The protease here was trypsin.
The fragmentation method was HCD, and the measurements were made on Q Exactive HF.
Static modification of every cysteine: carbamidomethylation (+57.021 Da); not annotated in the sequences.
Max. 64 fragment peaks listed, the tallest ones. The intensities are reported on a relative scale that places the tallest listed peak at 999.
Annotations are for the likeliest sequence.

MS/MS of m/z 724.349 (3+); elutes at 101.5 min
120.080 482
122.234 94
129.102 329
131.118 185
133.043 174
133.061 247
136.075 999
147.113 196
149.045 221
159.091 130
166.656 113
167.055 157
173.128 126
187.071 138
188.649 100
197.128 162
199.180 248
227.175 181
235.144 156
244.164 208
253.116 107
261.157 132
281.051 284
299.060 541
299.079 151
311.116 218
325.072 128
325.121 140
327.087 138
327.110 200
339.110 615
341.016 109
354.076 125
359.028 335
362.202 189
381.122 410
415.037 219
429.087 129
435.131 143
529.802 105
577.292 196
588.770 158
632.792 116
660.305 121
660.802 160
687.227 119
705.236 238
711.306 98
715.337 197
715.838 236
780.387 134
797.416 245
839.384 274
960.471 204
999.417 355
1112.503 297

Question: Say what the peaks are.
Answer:
120.080: imm(F)
129.102: y1-H2O
133.043: imm(C(cam))
136.075: imm(Y)
147.113: y1
199.180: a2
227.175: b2
261.157: y2
362.202: y3
577.292: y6
780.387: b8-NH3
797.416: b8
839.384: y8
960.471: b9
999.417: y9
1112.503: y10

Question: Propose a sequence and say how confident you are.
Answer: ILLNDGGNYVLCDFGSATNK (99%)

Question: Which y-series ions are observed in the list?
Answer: y1, y2, y3, y6, y8, y9 and y10.